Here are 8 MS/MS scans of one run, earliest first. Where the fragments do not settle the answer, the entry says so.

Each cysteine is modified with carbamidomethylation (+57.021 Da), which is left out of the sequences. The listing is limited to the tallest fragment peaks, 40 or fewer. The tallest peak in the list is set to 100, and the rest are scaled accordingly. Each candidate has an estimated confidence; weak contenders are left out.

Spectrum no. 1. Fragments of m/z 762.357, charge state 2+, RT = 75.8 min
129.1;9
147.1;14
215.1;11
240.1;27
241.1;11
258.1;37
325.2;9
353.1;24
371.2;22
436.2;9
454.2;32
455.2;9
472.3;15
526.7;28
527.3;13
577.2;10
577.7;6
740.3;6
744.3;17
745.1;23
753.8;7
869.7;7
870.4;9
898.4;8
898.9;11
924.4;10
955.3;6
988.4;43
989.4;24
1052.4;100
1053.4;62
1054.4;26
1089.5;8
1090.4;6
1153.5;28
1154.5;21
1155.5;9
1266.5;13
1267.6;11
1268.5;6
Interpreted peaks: 147.1 [y1 +K]; 740.3 [y6]; 955.3 [y8 +SQ]; 1052.4 [y9 +P]; 526.7 [y9 2+]; 1153.5 [y10 +T]; 577.2 [y10 2+]; 1266.5 [y11 +L]; 258.1 [b2 +EQ]; 371.2 [b3 +L]; 472.3 [b4 +T]; 129.1 [y1-H2O]; 240.1 [b2-H2O]; 353.1 [b3-H2O]; 454.2 [b4-H2O]; 1053.4 [y9 iso1]; 1154.5 [y10 iso1]; 1267.6 [y11 iso1]
Ranked matches:
  EQLTPSQLM[Oxidation]GM[Oxidation]EK	secure
Chemical formula: C62H106N16O24S2; Calculated monoisotopic mass: 1522.7007 Da; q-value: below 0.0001; Order not shown by the fragments: E1-Q2, S6-Q7, L8-E12

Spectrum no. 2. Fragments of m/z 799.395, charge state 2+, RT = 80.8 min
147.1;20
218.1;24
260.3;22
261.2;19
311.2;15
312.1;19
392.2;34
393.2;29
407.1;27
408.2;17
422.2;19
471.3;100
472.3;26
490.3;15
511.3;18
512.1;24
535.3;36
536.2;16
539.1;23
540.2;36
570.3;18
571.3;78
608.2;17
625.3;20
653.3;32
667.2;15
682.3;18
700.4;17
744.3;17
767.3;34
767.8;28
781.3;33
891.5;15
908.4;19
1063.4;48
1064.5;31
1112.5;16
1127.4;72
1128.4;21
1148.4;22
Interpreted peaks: 147.1 [y1 +K]; 218.1 [y2 +A]; 471.3 [y5 +PGV]; 1063.4 [y10]; 422.2 [b4]; 535.3 [b5 +I]; 1127.4 [b10]; 625.3 [y7-H2O]; 667.2 [a6]; 472.3 [y5 iso1]; 536.2 [b5 iso1]; 1064.5 [y10 iso1]; 1128.4 [b10 iso1]
Ranked matches:
  GNIHICLM[Oxidation]GDPGVAK	probable
Chemical formula: C67H112N20O21S2; Calculated monoisotopic mass: 1596.7752 Da; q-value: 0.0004; Order not shown by the fragments: G1-H4, C6-D10, P11-V13

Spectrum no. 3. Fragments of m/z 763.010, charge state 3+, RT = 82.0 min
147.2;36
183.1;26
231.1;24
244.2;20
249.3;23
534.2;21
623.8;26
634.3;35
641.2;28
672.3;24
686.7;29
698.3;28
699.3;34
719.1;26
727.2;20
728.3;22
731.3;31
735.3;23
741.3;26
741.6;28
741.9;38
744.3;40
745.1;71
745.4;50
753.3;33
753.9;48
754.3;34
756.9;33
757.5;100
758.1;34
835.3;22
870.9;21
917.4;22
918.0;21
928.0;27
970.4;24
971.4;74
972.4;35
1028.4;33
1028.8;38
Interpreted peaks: 147.2 [y1 +K]; 231.1 [y4 2+ +DAQ]; 754.3 [b13 2+]; 745.4 [b13-H2O 2+]; 971.4 [b17 2+ or y18 2+]
Ranked matches:
  CWTDNGPAFPVVYDFGDAQK	uncertain

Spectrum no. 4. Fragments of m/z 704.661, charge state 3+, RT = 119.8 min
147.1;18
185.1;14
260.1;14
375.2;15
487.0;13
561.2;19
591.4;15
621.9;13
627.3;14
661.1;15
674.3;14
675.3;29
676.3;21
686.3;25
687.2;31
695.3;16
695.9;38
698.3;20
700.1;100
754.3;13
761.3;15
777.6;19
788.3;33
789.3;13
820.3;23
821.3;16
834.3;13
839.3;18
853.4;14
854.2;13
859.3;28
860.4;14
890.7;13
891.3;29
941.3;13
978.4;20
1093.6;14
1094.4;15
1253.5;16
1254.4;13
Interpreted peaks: 147.1 [y1 +K]; 260.1 [y2 +L]; 375.2 [y3 +D]; 561.2 [y4 +W]; 674.3 [y5 +I]; 834.3 [y6 +C]; 891.3 [y7 +G]; 978.4 [y8 +S]; 1093.6 [y9 +D]; 1253.5 [y10 +C]; 627.3 [y10 2+]; 675.3 [b6]; 788.3 [b7 +I]; 859.3 [b8 +A]; 820.3 [y14-H2O 2+]; 789.3 [b7 iso1]; 860.4 [b8 iso1]; 1254.4 [y10 iso1]
Ranked matches:
  AHFVYGIACDSGCIWDLK	secure
Chemical formula: C95H138N24O27S2; Calculated monoisotopic mass: 2110.9605 Da; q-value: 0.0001; Order not shown by the fragments: A1-G6

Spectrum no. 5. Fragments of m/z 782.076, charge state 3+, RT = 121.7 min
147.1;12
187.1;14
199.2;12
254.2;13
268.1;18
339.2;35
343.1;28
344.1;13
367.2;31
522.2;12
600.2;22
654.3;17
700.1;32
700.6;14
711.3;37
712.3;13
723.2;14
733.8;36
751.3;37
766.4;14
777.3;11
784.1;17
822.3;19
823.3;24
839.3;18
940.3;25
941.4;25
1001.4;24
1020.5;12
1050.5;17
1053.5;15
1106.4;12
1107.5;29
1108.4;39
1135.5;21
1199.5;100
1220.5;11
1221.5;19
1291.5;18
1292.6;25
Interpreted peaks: 147.1 [y1 +K]; 254.2 [y5 2+]; 654.3 [y6 +F]; 711.3 [y7 +G]; 839.3 [y8 +Q]; 940.3 [y9 +T]; 1053.5 [y10 +I]; 199.2 [b2 +VV]; 766.4 [b7]; 823.3 [b8 +G]; 1291.5 [b13]; 822.3 [y8-NH3]; 1221.5 [y12-H2O]; 522.2 [b5-H2O]; 712.3 [y7 iso1]
Ranked matches:
  VVGFHLLGPNAGEITQGFAAAM[Oxidation]K	probable
Chemical formula: C106H166N28O30S; Calculated monoisotopic mass: 2343.2045 Da; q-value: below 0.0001; Order not shown by the fragments: G3-L7, P9-E13, A19-M22

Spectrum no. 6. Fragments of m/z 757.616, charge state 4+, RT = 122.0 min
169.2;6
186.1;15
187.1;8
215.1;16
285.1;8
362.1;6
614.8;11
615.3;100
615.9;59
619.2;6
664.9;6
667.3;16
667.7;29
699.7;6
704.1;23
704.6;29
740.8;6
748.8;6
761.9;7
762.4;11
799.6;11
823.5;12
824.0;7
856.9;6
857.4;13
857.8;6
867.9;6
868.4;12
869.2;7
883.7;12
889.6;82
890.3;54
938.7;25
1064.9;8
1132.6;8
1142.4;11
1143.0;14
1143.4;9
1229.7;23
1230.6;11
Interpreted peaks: 619.2 [y6]; 1064.9 [y19 2+]; 1143.0 [y21 2+ +GV]; 762.4 [y21 3+]; 823.5 [y23 3+ +AI]; 857.4 [y24 3+ +T]; 889.6 [y25 3+ +P]; 938.7 [y26 3+ +F]; 215.1 [b2 +VD]; 362.1 [b3 +F]; 699.7 [b13 2+]; 186.1 [y2-H2O]; 704.1 [y19-H2O 3+]
Ranked matches:
  VDFPTAIGVVLERDDGSTM[Oxidation]M[Oxidation]EIDGDKGK	probable
Chemical formula: C127H207N33O48S2; Calculated monoisotopic mass: 3026.4213 Da; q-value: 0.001; Order not shown by the fragments: V1-D2, A6-I7, G8-V9, V10-R13, D14-I22, D23-K28

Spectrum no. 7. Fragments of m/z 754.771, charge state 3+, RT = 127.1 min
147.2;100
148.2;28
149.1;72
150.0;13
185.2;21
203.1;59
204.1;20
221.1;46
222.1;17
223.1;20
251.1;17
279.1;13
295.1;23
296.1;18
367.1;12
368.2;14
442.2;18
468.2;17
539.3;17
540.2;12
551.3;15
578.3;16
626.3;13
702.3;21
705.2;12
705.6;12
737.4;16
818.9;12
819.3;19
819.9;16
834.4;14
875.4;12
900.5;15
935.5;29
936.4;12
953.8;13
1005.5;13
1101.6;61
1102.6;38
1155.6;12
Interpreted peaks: 935.5 [y9]; 468.2 [y9 2+]; 819.3 [y16 2+]; 875.4 [y17 2+ +L]; 1005.5 [b11]; 834.4 [b9-NH3]; 626.3 [b7 or y6-H2O]; 936.4 [y9 iso1]
Ranked matches:
  IGGVVSLPQGPPPQPPPTIVVGR	uncertain

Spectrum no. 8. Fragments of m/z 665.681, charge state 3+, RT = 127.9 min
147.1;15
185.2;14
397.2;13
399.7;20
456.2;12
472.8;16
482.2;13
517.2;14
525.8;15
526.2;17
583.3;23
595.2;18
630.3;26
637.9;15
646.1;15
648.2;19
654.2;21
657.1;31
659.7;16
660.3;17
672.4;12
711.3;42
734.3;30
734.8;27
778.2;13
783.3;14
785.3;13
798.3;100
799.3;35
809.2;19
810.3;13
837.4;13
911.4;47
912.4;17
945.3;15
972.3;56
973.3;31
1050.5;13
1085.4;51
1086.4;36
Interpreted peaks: 482.2 [y4]; 595.2 [y5 +L]; 783.3 [y7 +ST]; 1050.5 [y10 +PGL]; 525.8 [y10 2+]; 711.3 [y14 2+]; 185.2 [b2 +SP]; 945.3 [b10]; 911.4 [b19 2+]; 659.7 [precursor-H2O 3+]
Ranked matches:
  SPFADGGLEAPGLSTLLGHR	probable
Chemical formula: C88H139N25O28; Calculated monoisotopic mass: 1994.0221 Da; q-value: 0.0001; Order not shown by the fragments: S1-P2, F3-G6, G7-A10, P11-L13, S14-T15, L17-H19

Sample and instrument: Sample from Mus musculus. The enzyme used for digestion was trypsin. Fragmentation by HCD; spectra measured on Orbitrap Fusion Lumos. MS2 resolution: low (0.5 m/z tolerance).